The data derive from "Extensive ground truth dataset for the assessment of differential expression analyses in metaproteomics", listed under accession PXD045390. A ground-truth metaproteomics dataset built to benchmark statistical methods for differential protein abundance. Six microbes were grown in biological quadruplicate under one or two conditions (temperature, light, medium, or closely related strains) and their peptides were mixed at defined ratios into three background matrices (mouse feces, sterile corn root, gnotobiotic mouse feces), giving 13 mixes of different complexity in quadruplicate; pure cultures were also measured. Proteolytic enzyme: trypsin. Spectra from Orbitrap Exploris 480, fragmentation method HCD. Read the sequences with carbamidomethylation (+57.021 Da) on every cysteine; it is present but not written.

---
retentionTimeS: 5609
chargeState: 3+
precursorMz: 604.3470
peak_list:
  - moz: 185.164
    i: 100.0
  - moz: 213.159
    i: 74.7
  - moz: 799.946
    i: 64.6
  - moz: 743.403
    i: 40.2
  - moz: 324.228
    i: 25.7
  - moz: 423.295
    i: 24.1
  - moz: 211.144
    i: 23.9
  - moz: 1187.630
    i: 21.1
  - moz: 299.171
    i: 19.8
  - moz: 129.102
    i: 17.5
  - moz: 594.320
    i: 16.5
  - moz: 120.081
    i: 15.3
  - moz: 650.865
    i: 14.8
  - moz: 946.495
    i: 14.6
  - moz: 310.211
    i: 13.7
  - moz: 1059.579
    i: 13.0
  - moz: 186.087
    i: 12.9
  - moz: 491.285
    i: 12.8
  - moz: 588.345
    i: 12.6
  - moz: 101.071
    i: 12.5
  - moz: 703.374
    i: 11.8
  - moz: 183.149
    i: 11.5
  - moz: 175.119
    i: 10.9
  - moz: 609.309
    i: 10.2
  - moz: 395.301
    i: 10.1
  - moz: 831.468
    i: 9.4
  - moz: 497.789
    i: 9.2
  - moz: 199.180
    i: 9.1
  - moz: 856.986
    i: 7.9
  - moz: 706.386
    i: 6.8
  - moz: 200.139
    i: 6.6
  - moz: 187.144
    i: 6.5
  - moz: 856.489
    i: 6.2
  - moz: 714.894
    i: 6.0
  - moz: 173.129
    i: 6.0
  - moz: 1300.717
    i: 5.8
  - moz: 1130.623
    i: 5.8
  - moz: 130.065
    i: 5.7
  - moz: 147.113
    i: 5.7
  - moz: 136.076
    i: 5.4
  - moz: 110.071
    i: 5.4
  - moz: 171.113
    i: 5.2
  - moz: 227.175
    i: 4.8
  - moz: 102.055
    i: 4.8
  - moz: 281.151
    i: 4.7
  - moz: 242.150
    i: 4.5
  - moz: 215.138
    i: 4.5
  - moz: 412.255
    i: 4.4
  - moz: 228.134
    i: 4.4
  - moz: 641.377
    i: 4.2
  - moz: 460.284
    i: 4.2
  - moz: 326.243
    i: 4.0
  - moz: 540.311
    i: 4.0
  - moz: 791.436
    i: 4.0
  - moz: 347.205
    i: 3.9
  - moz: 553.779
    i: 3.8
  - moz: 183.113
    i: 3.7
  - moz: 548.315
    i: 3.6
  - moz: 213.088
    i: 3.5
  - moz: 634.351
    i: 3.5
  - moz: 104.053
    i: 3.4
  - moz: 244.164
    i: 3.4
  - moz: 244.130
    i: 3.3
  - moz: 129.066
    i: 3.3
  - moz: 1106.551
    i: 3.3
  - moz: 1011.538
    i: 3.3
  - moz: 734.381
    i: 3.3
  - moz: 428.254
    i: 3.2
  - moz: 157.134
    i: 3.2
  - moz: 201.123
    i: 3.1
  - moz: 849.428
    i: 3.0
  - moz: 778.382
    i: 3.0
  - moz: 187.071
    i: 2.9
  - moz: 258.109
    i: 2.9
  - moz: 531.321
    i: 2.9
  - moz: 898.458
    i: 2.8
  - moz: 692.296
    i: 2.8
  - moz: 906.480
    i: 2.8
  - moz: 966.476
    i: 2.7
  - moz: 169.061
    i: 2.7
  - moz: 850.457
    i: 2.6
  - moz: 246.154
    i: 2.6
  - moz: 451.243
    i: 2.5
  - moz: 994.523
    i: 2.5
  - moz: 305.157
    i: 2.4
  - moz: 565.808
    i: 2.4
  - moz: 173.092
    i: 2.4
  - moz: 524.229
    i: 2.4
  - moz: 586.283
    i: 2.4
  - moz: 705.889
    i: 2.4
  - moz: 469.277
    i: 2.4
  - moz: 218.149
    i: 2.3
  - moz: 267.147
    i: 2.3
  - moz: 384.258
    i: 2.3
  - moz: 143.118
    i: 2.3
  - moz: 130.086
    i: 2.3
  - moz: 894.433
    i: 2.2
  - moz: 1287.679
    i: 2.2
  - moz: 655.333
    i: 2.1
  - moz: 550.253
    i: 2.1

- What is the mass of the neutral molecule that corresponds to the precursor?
  (m/z − 1.00728) × 3 = 1810.019 Da.

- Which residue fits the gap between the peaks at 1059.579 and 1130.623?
  Observed difference: 71.044. Matching residue: alanine (A). Residue mass: 71.037.

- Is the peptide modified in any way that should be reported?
  No.

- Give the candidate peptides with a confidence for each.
  VLLGQLGALDKDGALTAR
P(correct): 90%

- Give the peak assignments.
  y1 +R at 175.119, y2 +A at 246.154, y3 +T at 347.205, y4 +L at 460.284, y5 +A at 531.321, y6 +G at 588.345, y7 +D at 703.374, y8 +K at 831.468, y9 +D at 946.495, y10 +L at 1059.579, y11 +A at 1130.623, y11^2 at 565.808, y12 +G at 1187.630, y12^2 at 594.320, y13 +L at 1300.717, y13^2 at 650.865, y14^2 +Q at 714.894, y15^2 +G at 743.403, y16^2 +L at 799.946, y17^2 +L at 856.489, b2 +VL at 213.159, b3 +L at 326.243, y14-H2O^2 at 705.889, y14-NH3^2 at 706.386, y16-NH3^2 at 791.436, a2 at 185.164, internal GA at 129.066, internal LG-CO at 143.118, internal LG at 171.113, internal TA at 173.092, internal GQ at 186.087, internal LT-CO at 187.144, internal LL-CO at 199.180, internal LT at 215.138, internal LL at 227.175, internal QL at 242.150, internal DK at 244.130, internal LGQ at 299.171, internal LLGQ at 412.255, immonium Q at 101.071, y17^2 isotope at 856.986

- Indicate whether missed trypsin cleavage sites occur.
  1; cleavage was missed after K11.

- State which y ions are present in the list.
  y1, y2, y3, y4, y5, y6, y7, y8, y9, y10, y11, y12, y13, y14, y15, y16 and y17.